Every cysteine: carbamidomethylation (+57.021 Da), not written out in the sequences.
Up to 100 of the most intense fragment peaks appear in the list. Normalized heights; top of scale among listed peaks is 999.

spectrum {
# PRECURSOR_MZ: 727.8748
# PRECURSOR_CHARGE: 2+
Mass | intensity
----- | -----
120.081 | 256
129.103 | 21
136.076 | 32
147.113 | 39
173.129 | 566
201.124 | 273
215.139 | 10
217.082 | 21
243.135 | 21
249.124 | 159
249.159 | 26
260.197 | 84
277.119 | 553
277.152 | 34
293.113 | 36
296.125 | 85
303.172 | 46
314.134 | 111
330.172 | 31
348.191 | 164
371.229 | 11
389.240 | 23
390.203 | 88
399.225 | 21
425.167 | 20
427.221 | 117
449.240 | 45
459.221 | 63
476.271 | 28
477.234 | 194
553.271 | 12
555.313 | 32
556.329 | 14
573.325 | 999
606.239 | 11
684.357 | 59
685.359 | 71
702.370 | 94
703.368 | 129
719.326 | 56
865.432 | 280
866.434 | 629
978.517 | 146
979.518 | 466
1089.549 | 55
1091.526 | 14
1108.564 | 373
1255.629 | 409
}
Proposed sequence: SIFEIYEPSELK (very high)
Calculated mass: 1453.7341 Da
Mass error: +0.7 ppm
Matched intensity: 67%
Backbone bonds with an ion: 11 of 11
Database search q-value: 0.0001
Measured neutral mass: 1453.735 Da
Order not shown by the fragments: none
Interpreted peaks: [(120.08, "imm. F"), (129.10, "y1-H2O"), (136.08, "imm. Y"), (147.11, "y1"), (173.13, "a2"), (201.12, "b2"), (215.14, "EI-CO internal"), (217.08, "SE internal"), (243.14, "EI internal"), (249.12, "FE-CO internal"), (249.16, "IY-CO internal"), (260.20, "y2"), (277.12, "FE internal"), (277.15, "IY internal"), (293.11, "YE internal"), (296.13, "EPS-H2O internal"), (314.13, "EPS internal"), (348.19, "b3"), (371.23, "y3-H2O"), (389.24, "y3"), (390.20, "IFE internal"), (427.22, "PSEL internal"), (449.24, "a4"), (459.22, "b4-H2O"), (476.27, "y4"), (477.23, "b4"), (555.31, "y5-H2O"), (573.33, "y5"), (684.36, "y11²⁺"), (702.37, "y6"), (865.43, "y7"), (978.52, "y8"), (1089.55, "y9-H2O")]

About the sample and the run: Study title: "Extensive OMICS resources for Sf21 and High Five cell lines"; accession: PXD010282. Species in the dataset: Spodoptera frugiperda and Trichoplusia ni. Conditions of this sample: strain: High Five; material: cells; extract: tryptic peptides, high pH reversed-phase prefractionated; method: MaxQuant Andromeda peak list, HCD FTMS. Digest: trypsin. The peak lists were processed by MaxQuant, which moves fragments of known charge to their 1+ m/z.